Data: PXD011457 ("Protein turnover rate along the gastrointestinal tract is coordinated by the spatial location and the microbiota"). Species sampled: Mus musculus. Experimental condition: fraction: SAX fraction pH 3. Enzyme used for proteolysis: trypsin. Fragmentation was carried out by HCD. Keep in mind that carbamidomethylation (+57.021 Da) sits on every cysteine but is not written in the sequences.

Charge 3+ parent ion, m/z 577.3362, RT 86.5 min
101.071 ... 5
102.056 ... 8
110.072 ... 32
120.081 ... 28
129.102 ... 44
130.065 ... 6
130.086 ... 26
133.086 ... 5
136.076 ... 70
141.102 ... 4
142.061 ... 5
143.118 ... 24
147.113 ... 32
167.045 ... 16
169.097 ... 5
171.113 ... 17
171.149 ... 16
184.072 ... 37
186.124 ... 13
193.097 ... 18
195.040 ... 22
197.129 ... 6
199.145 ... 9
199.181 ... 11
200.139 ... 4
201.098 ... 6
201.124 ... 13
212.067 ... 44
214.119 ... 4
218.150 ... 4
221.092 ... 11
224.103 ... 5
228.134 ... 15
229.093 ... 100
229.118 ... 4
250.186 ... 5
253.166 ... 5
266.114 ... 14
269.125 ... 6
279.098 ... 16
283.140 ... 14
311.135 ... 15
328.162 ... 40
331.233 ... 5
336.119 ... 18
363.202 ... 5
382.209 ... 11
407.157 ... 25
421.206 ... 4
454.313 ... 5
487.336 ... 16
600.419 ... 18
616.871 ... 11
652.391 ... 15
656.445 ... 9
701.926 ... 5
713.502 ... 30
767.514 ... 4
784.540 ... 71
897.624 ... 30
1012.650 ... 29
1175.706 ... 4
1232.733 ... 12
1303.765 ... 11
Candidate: NNVVAGYDIALLRLAK [99%]
Modified residues: none; Elemental formula: C78H132N22O22; Theoretical neutral mass: 1728.9887 Da; Share of listed intensity explained: 76%; Cleavages seen: 14 of 15; From protein: Chymotrypsin-like elastase family member 1 (Cela1, Q91X79); Protein positions: 112-127; Observed mass: 1728.987 Da
Peak annotations:
| m/z | ion |
|---|---|
| 129.102 | y(1)-H2O |
| 130.086 | y(1)-NH3 |
| 136.076 | immonium Y |
| 143.118 | VA-CO internal |
| 147.113 | y(1) |
| 171.113 | VA internal |
| 171.149 | VV-CO internal |
| 186.124 | NV-CO internal |
| 193.097 | GY-CO internal |
| 199.145 | VV internal |
| 200.139 | y(2)-H2O |
| 201.098 | a(2) |
| 201.124 | y(2)-NH3 |
| 212.067 | b(2)-NH3 |
| 214.119 | NV internal |
| 218.150 | y(2) |
| 221.092 | GY internal |
| 228.134 | VAG internal |
| 229.093 | b(2) |
| 229.118 | DI internal |
| 279.098 | YD internal |
| 311.135 | b(3)-NH3 |
| 328.162 | b(3) |
| 331.233 | y(3) |
| 336.119 | GYD internal |
| 407.157 | AGYD internal |
| 454.313 | ALLR internal |
| 487.336 | y(4) |
| 600.419 | y(5) |
| 616.871 | y(11) 2+ |
| 652.391 | y(12) 2+ |
| 701.926 | y(13) 2+ |
| 713.502 | y(6) |
| 767.514 | y(7)-NH3 |
| 784.540 | y(7) |
| 897.624 | y(8) |
| 1012.650 | y(9) |
| 1175.706 | y(10) |
| 1232.733 | y(11) |
| 1303.765 | y(12) |